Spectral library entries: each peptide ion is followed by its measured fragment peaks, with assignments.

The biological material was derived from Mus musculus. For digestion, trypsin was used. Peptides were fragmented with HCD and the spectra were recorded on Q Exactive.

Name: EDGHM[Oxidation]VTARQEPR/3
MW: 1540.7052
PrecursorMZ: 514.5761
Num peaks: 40
110.072 11 imm. H
120.081 4
129.066 7
129.103 8
175.119 6 y1
195.088 5
199.071 4
204.135 15
227.067 5 b2-H2O
272.071 5
272.172 61 y2
392.880 10
393.153 15
411.886 11
414.212 9 y10+++
421.147 12 b4-H2O
429.234 8 y7++
433.220 15 y11+++
449.200 4
450.231 5
471.562 8 y12+++
478.768 15 y8++
481.237 11
487.240 100
493.244 13 precursor-CH4SO+++
502.568 5
504.715 26
508.573 63 precursor-H2O+++
520.287 39 y9-CH4SO++
552.286 18 y9++
590.289 5
594.775 13
603.781 6
617.327 13 y11-CH4SO++
626.773 13 b11-H2O++
649.327 9 y11++
737.360 12
768.402 6
805.293 8
823.304 5
Reliability: 99%

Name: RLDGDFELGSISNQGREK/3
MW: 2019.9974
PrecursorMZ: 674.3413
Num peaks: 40
147.113 11 y1
173.129 9 int. SI-CO
201.124 9 int. SI
299.172 13
310.177 10
381.224 13
385.221 11 b3
409.710 18 y7++
417.194 11 b7++
466.254 11 y8++
473.736 9 b8++
489.281 17 y4
502.249 10 b9++
509.768 12 y9++
536.760 9 b10-H2O++
538.279 19 y10++
557.271 28 b5
580.814 12
594.826 13 y11++
617.337 13 y5
668.338 20 precursor-H2O+++
668.669 33 precursor-NH3+++
704.337 28 b6
731.382 27 y6
751.415 21
801.392 19 y7-NH3
818.413 90 y7
833.380 100 b7
858.897 12
864.494 20
888.989 9
931.497 19 y8
937.955 10 b17++
946.467 17 b8
1003.490 20 b9
1018.532 13 y9
1050.577 23
1072.509 26 b10-H2O
1075.552 39 y10
1090.517 30 b10
Reliability: 99%